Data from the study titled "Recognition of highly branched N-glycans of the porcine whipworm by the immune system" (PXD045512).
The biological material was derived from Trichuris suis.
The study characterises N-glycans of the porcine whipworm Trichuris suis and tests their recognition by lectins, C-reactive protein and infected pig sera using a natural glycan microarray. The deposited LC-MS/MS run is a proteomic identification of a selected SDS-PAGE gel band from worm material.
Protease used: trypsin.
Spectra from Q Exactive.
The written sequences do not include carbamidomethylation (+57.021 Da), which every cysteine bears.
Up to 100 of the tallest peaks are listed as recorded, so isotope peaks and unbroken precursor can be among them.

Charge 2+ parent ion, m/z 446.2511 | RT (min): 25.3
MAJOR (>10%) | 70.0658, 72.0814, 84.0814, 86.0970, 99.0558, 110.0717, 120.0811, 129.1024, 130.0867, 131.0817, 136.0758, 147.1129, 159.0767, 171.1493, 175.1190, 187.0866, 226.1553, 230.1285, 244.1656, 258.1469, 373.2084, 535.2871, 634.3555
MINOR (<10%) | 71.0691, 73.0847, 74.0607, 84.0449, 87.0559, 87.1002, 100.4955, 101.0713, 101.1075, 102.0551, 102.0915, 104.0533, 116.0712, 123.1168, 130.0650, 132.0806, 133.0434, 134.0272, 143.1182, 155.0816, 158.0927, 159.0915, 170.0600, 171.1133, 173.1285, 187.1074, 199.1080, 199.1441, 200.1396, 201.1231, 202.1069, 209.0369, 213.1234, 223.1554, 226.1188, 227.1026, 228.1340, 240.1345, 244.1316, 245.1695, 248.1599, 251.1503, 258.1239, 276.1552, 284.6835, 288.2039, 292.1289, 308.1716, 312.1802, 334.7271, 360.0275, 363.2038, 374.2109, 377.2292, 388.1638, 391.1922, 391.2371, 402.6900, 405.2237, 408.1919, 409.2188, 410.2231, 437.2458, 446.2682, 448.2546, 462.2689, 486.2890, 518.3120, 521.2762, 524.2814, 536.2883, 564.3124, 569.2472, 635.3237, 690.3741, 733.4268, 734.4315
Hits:
  SAVVSGFPK, probability 0.99
Theoretical neutral mass: 890.4862 Da; Precursor error: +1.7 ppm; Cleavages seen: 7 of 8; Order not fixed by the main ion series: S1-A2
Matched peaks: y1 (147.1129), y2 (244.1656), y3 (391.2371), y4 (448.2546), y5 (535.2871), y6 (634.3555), y7 (733.4268), b2 (159.0767), b3 (258.1469), y1-H2O (129.1024), y1-NH3 (130.0867), y2-H2O (226.1553), b3-H2O (240.1345), a2 (131.0817), precursor-H2O²⁺ (437.2458), int. AV-CO (143.1182), int. AV (171.1133), int. VV-CO (171.1493), int. VS (187.1074), int. VV (199.1441), int. VSG-H2O (226.1188), int. VSG (244.1316), int. SGF (292.1289), imm. P (70.0658), imm. V (72.0814), imm. K-NH3 (84.0814), imm. K (101.1075), imm. F (120.0811), imm. P iso1 (71.0691), imm. V iso1 (73.0847), y2 iso1 (245.1695), y5 iso1 (536.2883), y7 iso1 (734.4315)